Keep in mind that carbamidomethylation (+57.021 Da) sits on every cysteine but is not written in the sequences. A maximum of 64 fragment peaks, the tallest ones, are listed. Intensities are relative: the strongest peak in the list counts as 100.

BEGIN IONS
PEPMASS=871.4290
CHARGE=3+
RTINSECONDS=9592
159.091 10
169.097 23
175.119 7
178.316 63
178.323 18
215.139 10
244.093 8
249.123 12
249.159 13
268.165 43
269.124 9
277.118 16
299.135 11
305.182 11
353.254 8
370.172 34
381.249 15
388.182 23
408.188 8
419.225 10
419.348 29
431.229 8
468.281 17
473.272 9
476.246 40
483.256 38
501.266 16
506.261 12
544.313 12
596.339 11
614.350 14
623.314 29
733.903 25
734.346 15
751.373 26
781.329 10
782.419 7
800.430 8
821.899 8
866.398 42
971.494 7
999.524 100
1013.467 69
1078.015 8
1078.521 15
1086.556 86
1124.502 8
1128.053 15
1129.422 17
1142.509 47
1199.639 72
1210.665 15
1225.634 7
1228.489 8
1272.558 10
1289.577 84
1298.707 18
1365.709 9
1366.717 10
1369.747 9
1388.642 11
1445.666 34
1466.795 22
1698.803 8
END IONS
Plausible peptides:
  ASQTILWNGPVGVFEFDQFGNGTK, probability 99%
Mods: none; Bond coverage: 17 of 23; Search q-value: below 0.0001; Observed mass: 2611.265 Da
Peak assignments: y11 (1289.577); y9 (1013.467); y10 (1142.509); y8 (866.398); y5 (476.246); b5-H2O (483.256); y13 (1445.666); b4-H2O (370.172); y6 (623.314); y7 (751.373); b4 (388.182); FE internal (277.118); b5 (501.266); y7-NH3 (734.346); b6 (614.350); FE-CO internal (249.123); y12 (1388.642); b6-H2O (596.339); y3 (305.182); immonium W (159.091); y11-NH3 (1272.558); y4 (419.225); TI internal (215.139); a5 (473.272); b3-H2O (269.124); y16 (1698.803); b7 (800.430); y10-H2O (1124.502); DQ internal (244.093); b7-H2O (782.419); b9 (971.494)
Looks chimeric with: YLPAVLSPALDEWLR, 2+, precursor 871.98. Ions: y1 (175.119); b5 (544.313); y8 (999.524); y9 (1086.556); y10 (1199.639); y11 (1298.707); y12 (1369.747); y13 (1466.795)

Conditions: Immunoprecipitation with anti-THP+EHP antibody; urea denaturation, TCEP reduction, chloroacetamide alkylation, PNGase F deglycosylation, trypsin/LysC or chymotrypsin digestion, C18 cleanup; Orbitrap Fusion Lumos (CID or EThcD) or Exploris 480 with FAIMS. The sample: organism: Homo sapiens; method: Orbitrap Fusion Lumos, trypsin digest, EThcD. The protease used was trypsin. These are HCD spectra.